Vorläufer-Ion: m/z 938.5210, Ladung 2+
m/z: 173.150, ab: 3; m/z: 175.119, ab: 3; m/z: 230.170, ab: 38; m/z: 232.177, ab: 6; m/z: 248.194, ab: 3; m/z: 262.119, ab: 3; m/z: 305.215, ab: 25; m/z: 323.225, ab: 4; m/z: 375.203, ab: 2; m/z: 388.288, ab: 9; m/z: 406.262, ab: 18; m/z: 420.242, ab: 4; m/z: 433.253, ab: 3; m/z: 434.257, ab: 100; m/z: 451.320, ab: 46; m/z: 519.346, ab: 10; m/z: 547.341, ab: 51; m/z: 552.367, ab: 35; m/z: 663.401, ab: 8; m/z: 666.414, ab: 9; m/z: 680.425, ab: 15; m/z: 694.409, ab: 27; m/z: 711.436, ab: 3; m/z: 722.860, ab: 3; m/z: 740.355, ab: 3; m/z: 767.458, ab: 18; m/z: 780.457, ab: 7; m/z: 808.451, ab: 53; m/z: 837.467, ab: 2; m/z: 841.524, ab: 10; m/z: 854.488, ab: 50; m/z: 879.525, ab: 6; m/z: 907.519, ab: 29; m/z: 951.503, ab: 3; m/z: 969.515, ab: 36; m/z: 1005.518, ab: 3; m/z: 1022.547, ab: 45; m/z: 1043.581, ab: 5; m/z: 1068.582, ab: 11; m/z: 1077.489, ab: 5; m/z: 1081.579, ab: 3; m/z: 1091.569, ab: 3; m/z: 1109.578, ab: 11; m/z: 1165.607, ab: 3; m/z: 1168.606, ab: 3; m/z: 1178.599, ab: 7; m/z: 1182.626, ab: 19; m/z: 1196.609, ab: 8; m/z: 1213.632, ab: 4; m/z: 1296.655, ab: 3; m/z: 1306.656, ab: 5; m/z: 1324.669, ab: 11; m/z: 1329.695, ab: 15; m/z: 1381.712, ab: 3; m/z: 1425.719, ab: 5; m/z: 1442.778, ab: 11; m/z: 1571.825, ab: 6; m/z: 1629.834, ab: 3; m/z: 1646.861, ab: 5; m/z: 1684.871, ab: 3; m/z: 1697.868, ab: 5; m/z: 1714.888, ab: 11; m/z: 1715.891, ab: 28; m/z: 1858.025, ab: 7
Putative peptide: (+304.21)-EIFNVDSSQTK(+304.21)
Posterior probability: 99%
Chemical formula: C70[13C]14H136N16[15N]4O27; Calculated monoisotopic mass: 1875.0235 Da; Mass error: +2.1 ppm; Intensity explained: 79%; Backbone bonds with an ion: 10 of 10; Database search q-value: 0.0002; Organism: Mus musculus; Stretches of unproven order: none
Ions assigned: internal-FN (262.12) | cleaved tag (305.22) | internal-IFN (375.20) | a1 (406.26) | b1 (434.26) | y1 (451.32) | a2 (519.35) | b2 (547.34) | y2 (552.37) | y3-NH3 (663.40) | a3 (666.41) | y3 (680.43) | b3 (694.41) | y4 (767.46) | a4 (780.46) | b4 (808.45) | y5-NH3 (837.47) | y5 (854.49) | a5 (879.53) | b5 (907.52) | y6-H2O (951.50) | y6 (969.52) | b6-NH3 (1005.52) | b6 (1022.55) | y7 (1068.58) | a7 (1081.58) | b7-H2O (1091.57) | b7 (1109.58) | y8-NH3 (1165.61) | b8-H2O (1178.60) | y8 (1182.63) | b8 (1196.61) | b9-H2O (1306.66) | b9 (1324.67) | y9 (1329.70) | b10 (1425.72) | y10 (1442.78)

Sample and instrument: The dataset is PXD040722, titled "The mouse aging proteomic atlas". Organism(s): Mus musculus. Sample details: strain: C57BL/6J; genotype: wild type; mixed in run: ages 6, 15, 24 and 30 months. Enzymatic digestion was performed using trypsin. The mass spectrometer was Orbitrap Fusion Lumos.